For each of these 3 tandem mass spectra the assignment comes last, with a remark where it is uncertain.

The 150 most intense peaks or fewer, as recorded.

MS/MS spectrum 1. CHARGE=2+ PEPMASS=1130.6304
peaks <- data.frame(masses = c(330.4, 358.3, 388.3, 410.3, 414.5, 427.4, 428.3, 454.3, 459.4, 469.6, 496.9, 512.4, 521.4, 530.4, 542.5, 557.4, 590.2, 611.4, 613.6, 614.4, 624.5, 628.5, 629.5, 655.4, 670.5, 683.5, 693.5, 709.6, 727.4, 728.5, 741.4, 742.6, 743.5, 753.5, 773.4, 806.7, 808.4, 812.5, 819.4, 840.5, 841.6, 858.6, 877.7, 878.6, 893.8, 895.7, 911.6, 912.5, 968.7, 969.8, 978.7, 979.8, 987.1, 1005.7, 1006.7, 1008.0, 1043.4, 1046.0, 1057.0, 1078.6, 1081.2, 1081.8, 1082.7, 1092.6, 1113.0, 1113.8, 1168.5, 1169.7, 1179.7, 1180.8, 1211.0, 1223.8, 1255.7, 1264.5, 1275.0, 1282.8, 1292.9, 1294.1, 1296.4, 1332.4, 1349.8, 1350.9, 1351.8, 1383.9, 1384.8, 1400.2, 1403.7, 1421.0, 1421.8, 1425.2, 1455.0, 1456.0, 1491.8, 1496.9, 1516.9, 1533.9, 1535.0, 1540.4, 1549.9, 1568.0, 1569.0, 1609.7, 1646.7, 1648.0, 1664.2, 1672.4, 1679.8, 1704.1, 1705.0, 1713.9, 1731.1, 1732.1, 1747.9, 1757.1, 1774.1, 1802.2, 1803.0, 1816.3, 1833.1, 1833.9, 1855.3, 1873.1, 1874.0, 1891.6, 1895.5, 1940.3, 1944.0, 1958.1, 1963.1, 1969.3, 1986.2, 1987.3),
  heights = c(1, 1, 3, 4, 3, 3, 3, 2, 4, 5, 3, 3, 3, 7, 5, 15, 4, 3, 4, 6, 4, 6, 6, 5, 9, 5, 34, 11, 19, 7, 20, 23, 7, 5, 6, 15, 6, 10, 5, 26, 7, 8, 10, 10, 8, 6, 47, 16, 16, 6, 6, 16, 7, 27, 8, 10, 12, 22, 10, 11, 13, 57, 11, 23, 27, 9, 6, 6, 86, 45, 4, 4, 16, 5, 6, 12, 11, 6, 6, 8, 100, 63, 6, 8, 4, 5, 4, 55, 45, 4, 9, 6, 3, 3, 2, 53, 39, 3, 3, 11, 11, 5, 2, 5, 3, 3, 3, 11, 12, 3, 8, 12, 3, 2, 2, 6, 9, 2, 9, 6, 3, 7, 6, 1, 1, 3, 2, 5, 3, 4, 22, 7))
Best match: VAKEEGILAGISSGAAIYAAIQK
Chance of being right: 0.99
Close rivals: none
Modifications: none; Calculated mass: 2259.2474 Da; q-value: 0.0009; From protein: Cysteine synthase (cysK, P63870); Protein positions: 257-279
Labelled peaks: y3 388.3; y4 459.4; y5 530.4; y6 693.5; y7 806.7; y8 877.7; y10 1005.7; y11 1092.6; y12 1179.7; y13 1292.9; y14 1349.8; y15 1421.0; y16 1533.9; y18 1704.1; y19 1833.1; y21 2+ 1046.0; y22 2+ 1081.2; b5 557.4; b6 614.4; b7 727.4; b8 840.5; b9 911.6; b10 968.7; b11 1081.8; b13 1255.7; b15 1383.9; b16 1455.0; b17 1568.0; b18 1731.1; b19 1802.2; b20 1873.1; b21 1986.2; y5-H2O 512.4; y16-NH3 1516.9; b4-H2O 410.3; b7-H2O 709.6; b9-H2O 893.8; b17-H2O 1549.9; b18-NH3 1713.9; b21-NH3 1969.3; a8 812.5; b7 iso1 728.5; b8 iso1 841.6; b9 iso1 912.5; b10 iso1 969.8; y10 iso1 1006.7; b11 iso1 1082.7; y12 iso1 1180.8; y13 iso1 1294.1; y14 iso1 1350.9; b15 iso1 1384.8; y15 iso1 1421.8; b16 iso1 1456.0; y16 iso1 1535.0; b17 iso1 1569.0; y18 iso1 1705.0; y19 iso1 1833.9; b20 iso1 1874.0; b21 iso1 1987.3

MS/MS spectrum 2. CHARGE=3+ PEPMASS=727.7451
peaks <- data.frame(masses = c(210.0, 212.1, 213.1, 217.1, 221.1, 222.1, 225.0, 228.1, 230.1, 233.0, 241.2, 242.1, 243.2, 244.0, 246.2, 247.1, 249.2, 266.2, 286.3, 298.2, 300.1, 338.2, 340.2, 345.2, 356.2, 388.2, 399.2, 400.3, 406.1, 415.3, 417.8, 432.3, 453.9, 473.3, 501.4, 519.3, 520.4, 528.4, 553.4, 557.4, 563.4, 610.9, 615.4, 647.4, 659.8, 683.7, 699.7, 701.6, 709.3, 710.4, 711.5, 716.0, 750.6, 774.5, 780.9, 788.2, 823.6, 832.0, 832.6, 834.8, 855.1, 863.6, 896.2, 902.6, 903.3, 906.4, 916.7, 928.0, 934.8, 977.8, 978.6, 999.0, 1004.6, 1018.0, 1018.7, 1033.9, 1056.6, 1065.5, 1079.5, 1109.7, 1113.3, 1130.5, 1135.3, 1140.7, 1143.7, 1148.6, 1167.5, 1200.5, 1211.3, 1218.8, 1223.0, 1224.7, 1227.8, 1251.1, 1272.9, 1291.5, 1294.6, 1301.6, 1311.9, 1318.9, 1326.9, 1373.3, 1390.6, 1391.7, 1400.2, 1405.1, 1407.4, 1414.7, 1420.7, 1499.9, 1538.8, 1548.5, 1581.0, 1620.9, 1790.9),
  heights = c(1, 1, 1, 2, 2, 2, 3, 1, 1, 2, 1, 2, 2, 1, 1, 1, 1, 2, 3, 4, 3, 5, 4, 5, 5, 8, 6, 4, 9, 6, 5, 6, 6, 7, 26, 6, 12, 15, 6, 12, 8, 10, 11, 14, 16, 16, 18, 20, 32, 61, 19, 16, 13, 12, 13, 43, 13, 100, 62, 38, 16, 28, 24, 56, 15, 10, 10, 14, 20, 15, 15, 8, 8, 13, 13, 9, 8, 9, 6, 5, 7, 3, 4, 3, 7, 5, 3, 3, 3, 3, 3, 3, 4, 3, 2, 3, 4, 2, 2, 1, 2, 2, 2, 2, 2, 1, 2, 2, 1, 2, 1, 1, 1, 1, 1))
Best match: ELYLPAAATFAVAIETFLIK
Chance of being right: 0.90
Close rivals: none
Modifications: none; Calculated mass: 2180.2133 Da; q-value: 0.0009
Labelled peaks: y4 520.4; y6 750.6; y7 863.6; y7 2+ 432.3; y8 934.8; y9 1033.9; b4 519.3; b11 1148.6; b13 1318.9; b15 2+ 780.9; y8-H2O 916.7; y15-H2O 2+ 774.5; b3-H2O 388.2; b4-H2O 501.4; b12-H2O 2+ 615.4; b17-H2O 2+ 896.2; a9 902.6; y19-H2O 2+ or b19 2+ 1018.0

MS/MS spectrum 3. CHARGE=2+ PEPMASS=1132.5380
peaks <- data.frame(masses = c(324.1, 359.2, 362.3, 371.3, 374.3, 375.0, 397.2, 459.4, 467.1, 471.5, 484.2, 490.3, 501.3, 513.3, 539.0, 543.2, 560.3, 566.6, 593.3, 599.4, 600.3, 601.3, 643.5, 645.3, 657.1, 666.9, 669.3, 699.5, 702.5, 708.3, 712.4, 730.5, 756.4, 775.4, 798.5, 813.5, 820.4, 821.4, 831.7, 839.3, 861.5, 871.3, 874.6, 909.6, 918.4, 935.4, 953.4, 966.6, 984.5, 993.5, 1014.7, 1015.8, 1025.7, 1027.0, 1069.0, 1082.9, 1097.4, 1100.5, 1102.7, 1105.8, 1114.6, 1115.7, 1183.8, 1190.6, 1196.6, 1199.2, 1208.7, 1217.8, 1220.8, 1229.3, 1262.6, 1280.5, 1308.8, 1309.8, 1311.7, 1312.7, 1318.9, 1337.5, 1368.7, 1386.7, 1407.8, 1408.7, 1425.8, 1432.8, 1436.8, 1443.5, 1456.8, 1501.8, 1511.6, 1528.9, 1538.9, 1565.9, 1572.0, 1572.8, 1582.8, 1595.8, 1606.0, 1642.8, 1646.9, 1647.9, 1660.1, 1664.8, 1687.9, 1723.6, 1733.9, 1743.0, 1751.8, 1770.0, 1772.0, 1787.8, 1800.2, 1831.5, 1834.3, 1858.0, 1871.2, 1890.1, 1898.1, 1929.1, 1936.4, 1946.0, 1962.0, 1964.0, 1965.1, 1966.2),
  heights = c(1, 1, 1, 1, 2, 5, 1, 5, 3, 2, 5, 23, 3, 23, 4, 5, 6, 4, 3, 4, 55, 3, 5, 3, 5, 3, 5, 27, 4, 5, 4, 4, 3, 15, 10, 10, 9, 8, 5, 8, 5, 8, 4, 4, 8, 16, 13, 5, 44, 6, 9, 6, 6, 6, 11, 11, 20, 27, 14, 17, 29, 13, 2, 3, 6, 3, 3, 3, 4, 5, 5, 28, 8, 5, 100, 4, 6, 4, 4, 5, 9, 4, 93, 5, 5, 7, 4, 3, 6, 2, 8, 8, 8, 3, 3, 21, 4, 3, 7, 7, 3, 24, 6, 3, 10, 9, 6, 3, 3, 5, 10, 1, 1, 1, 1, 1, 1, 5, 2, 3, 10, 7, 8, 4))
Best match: M(ox)MGEGFGINPTEGEVVSPIAGR
Chance of being right: 0.70
Close rivals: MM(ox)GEGFGINPTEGEVVSPIAGR [0.30]
The doubt is over which residue is modified.
Labelled peaks (first sequence): y5 513.3; y6 600.3; y7 699.5; y8 798.5; y10 984.5; y13 1311.7; y14 1425.8; y15 1538.9; y16 1595.8; y17 1743.0; y19 1929.1; y20 2+ 993.5; b6 669.3; b8 839.3; b9 953.4; b12 1280.5; b13 1337.5; b16 1664.8; b17 1751.8; b19 1962.0; y9-H2O 909.6; y10-H2O 966.6; y12-H2O 1196.6; b7-H2O 708.3; b9-H2O 935.4; b12-H2O 1262.6; b17-H2O 1733.9; y6 iso1 601.3; y13 iso1 1312.7

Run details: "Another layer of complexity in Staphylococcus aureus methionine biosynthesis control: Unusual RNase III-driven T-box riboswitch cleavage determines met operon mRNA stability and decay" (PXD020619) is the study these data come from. The sample is from Staphylococcus aureus subsp. aureus str. Newman. The protein sample was treated with trypsin for digestion. Expect fragment mass errors of up to 0.5 m/z.